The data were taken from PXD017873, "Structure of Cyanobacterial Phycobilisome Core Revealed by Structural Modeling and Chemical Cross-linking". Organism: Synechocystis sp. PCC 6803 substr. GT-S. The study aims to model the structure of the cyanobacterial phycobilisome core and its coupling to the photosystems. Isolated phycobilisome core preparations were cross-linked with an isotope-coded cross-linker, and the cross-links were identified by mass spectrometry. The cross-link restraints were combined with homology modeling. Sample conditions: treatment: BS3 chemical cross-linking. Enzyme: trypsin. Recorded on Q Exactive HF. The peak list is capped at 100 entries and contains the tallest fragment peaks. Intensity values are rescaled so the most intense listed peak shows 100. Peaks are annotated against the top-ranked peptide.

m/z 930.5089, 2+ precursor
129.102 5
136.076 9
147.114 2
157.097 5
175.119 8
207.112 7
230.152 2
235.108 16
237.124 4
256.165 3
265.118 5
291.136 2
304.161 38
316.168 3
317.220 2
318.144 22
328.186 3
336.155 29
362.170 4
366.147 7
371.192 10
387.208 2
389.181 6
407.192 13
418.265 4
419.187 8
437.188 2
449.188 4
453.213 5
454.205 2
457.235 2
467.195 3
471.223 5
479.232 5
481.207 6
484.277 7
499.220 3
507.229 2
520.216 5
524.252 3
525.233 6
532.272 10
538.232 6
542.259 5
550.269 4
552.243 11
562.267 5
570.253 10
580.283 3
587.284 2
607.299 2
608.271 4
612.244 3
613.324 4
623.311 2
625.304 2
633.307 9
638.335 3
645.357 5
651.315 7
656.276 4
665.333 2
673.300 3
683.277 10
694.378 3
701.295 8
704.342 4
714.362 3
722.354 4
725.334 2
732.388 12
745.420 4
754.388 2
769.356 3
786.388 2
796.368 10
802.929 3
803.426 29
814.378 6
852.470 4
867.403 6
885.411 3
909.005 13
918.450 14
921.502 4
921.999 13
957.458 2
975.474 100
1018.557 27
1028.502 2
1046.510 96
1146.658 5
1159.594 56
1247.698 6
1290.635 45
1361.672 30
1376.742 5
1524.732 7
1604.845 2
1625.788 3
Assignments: 147.114 [y1 +K], 317.220 [y3 +GI], 418.265 [y4 +T], 694.378 [y6 +FE], 921.502 [y8 +QV], 1018.557 [y9 +P], 1146.658 [y10 +K], 1247.698 [y11 +T], 1376.742 [y12 +E], 745.420 [y13++ +L], 1604.845 [y14 +D], 802.929 [y14++], 852.470 [y15++ +V], 157.097 [b1 +[Carbamyl]-L], 256.165 [b2 +V], 371.192 [b3 +D], 484.277 [b4 +L], 613.324 [b5 +E], 714.362 [b6 +T], 129.102 [a1], 921.999 [precursor-NH3++]
Sequence: [Carbamyl]-LVDLETKPQVFETGIK (prob. 40%)